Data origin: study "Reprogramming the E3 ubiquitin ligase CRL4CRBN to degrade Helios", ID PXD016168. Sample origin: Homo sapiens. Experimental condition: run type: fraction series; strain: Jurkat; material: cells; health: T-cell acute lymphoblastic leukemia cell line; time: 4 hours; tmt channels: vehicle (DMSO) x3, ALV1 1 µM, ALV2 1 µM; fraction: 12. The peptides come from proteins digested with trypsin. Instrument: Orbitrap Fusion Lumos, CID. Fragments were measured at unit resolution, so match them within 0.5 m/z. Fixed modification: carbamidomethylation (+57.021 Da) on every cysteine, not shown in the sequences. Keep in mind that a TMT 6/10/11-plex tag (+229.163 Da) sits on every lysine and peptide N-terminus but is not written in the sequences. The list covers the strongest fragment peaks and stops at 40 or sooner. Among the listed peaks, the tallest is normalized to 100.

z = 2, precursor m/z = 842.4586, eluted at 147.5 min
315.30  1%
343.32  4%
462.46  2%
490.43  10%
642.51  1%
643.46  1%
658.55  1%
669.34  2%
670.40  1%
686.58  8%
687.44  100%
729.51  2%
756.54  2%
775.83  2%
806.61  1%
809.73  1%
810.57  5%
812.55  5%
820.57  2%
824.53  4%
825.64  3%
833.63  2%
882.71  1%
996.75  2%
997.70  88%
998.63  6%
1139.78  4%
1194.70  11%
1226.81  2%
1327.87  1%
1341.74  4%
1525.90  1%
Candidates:
  LFPVPVDPGTPCR [0.90]
Chemical formula: C74[13C]4H123N18[15N]O20S; Precursor error: +0.6 ppm; Backbone bonds with an ion: 5 of 12; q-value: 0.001; Protein match: Migration and invasion-inhibitory protein (MIIP, Q5JXC2); Order not shown by the fragments: P3-V4, P5-V6, P8-R13
Explained peaks: 687.44 = y6 | 997.70 = b7 | 1194.70 = y11 | 490.43 = b2 | 686.58 = b4 | 343.32 = b1 | 1341.74 = y12 | 833.63 = p-18(2+) | 462.46 = a2 | 882.71 = b6